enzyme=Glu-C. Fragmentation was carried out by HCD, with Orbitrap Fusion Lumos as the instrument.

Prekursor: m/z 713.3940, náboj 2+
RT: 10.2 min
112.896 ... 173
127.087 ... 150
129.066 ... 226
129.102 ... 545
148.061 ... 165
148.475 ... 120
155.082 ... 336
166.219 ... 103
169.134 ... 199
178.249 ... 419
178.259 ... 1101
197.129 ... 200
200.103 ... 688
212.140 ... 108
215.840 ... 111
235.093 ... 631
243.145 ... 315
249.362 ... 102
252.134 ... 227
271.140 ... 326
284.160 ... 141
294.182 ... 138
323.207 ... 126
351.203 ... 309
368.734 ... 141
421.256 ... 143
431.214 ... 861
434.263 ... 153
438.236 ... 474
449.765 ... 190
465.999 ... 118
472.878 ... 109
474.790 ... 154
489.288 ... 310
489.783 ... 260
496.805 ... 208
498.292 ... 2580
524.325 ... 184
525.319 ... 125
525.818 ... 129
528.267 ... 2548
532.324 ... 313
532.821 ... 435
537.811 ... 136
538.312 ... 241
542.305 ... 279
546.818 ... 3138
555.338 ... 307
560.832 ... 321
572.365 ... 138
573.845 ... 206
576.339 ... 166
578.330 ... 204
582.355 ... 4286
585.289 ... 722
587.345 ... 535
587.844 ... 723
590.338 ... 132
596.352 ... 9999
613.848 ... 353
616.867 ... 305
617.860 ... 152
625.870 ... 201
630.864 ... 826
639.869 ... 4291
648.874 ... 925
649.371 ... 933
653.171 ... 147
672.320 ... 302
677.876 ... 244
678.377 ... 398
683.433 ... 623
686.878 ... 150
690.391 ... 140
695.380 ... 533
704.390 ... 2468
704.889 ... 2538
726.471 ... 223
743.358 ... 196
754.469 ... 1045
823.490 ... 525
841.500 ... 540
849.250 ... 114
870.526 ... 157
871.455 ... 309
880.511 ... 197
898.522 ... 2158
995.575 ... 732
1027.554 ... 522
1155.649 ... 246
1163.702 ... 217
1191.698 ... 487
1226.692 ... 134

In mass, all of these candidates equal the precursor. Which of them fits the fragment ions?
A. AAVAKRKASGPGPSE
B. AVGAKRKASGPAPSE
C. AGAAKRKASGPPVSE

Selected: C, AGAAKRKASGPPVSE.

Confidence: 99%
Ion assignments: y1 +E = 148.061, y2 +S = 235.093, y4 +PV = 431.214, y5 +P = 528.267, y6 +G = 585.289, y7 +S = 672.320, y8 +A = 743.358, y9 +K = 871.455, y10 +R = 1027.554, y11 +K = 1155.649, y11^2+ = 578.330, y12 +A = 1226.692, y12^2+ = 613.848, y13^2+ +A = 649.371, y14^2+ +G = 677.876, b2 +AG = 129.066, b3 +A = 200.103, b4 +A = 271.140, b6 +KR = 555.338, b7 +K = 683.433, b8 +A = 754.469, b9 +S = 841.500, b9^2+ = 421.256, b10 +G = 898.522, b10^2+ = 449.765, b11 +P = 995.575, b11^2+ = 498.292, b12^2+ +P = 546.818, b13 +V = 1191.698, b13^2+ = 596.352, b14^2+ +S = 639.869, b6-NH3 = 538.312, b8-H2O^2+ = 368.734, b9-H2O = 823.490, b10-H2O = 880.511, b11-H2O^2+ = 489.288, b11-NH3^2+ = 489.783, b12-H2O^2+ = 537.811, b13-H2O^2+ = 587.345, b13-NH3^2+ = 587.844, b14-H2O^2+ = 630.864, a4 = 243.145, a8 = 726.471, a10 = 870.526, a13 = 1163.702, precursor-H2O^2+ = 704.390, precursor-NH3^2+ = 704.889, GP-CO internal = 127.087, GP internal = 155.082, PV-CO internal = 169.134, PV internal = 197.129, GPP internal = 252.134, PVS internal = 284.160, PPV internal = 294.182, GPPV internal = 351.203, y14^2+ iso1 = 678.377